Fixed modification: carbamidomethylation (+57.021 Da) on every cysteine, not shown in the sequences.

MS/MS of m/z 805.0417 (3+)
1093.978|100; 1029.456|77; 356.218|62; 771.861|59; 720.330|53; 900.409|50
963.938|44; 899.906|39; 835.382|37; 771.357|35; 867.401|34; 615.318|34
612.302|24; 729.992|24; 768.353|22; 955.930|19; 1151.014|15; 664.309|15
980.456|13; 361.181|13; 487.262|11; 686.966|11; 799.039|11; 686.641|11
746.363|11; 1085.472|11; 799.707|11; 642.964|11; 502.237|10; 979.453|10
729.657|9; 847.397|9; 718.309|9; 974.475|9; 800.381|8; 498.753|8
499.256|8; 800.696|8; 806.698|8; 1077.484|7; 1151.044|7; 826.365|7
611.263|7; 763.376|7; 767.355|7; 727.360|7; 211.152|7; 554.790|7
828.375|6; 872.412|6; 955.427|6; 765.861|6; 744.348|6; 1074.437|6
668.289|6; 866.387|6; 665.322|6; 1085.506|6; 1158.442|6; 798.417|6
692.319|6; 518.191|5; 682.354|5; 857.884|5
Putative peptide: LLEMQEQTGCDIKFPFDEGR
Chance of being right: 0.99
Modified residues: only the fixed ones
Chemical formula: C104H161N27O35S2
Share of listed intensity explained: 69%
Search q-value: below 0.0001
Stretches of unproven order: T8-G9, I12-K13, P15-D17, E18-R20
Identified fragments: 1093.98 is y18^2, 1029.46 is y17^2, 356.22 is b3, 771.86 is y13^2 isotope, 720.33 is y6, 900.41 is y15^2 isotope, 963.94 is y16^2, 899.91 is y15^2, 835.38 is y14^2, 771.36 is y13^2, 867.40 is y7, 615.32 is b5, 612.30 is y10^2, 361.18 is y3, 487.26 is b4, 799.04 is precursor-H2O^3, 686.64 is y17^3, 1085.47 is y18-NH3^2, 729.66 is y18^3, 847.40 is b14^2, 826.37 is y14-H2O^2, 554.79 is y9^2, 872.41 is b7, 955.43 is y16-NH3^2, 744.35 is b6, 692.32 is y11^2, 518.19 is int. EMQE

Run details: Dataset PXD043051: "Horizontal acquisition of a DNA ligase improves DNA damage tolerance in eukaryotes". The sample was taken from Adineta vaga. The sample: material: whole animal soluble protein extract. The protein sample was treated with trypsin for digestion. Mass spectrometer used: timsTOF Pro.